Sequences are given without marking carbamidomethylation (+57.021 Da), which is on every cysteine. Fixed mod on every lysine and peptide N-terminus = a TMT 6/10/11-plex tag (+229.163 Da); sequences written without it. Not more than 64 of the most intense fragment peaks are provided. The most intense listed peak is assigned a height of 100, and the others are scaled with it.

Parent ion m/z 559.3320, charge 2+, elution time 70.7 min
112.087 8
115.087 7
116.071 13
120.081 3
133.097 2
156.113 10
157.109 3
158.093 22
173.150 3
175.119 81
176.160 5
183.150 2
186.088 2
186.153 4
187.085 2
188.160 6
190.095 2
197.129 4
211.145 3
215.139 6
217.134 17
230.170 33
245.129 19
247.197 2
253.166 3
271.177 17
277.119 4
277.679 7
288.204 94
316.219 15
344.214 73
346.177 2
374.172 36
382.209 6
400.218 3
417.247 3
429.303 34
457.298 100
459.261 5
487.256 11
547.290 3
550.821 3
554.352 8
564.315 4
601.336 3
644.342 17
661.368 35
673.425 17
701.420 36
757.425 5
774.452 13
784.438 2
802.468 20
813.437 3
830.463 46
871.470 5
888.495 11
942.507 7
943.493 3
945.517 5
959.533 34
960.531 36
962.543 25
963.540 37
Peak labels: y1 +R 175.119, y2 +I 288.204, y3 +E 417.247, y4 +F 564.315, y5 +P 661.368, y6 +L 774.452, b1 +N 344.214, b2 +L 457.298, b3 +P 554.352, b4 +F 701.420, b5 +E 830.463, y1-H2O 157.109, y1-NH3 158.093, y2-NH3 271.177, y3-NH3 400.218, y4-NH3 547.290, y5-NH3 644.342, y6-NH3 757.425, b5-NH3 813.437, a1 316.219, a2 429.303, a4 673.425, a5 802.468, precursor-NH3 2+ 550.821, int. LP-CO 183.150, int. LP 211.145, int. PF-CO 217.134, int. PF 245.129, int. FE 277.119, int. PFE 374.172, int. LPFE 487.256, Imm-R-NH3 112.087, Imm-F 120.081, tag ion 230.170
What it could be:
  NLPFEIR, 99%
Mods: only the fixed ones
Chemical formula: C49[13C]4H85N12[15N]O13
Calculated monoisotopic mass: 1116.6494 Da
Mass error: +0.0 ppm
Share of listed intensity explained: 75%
Bond coverage: 6 of 6
Residues the ladder does not order: none

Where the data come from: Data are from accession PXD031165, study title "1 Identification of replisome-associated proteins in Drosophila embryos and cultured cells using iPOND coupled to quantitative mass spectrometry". The sample is from Drosophila melanogaster. Experimental condition: extract: iPOND streptavidin pull-down of EdU-labelled nascent chromatin; multiplexed conditions: EdU pulse and thymidine chase replicates. The peptides come from proteins digested with trypsin. The technique used to fragment the peptides was HCD.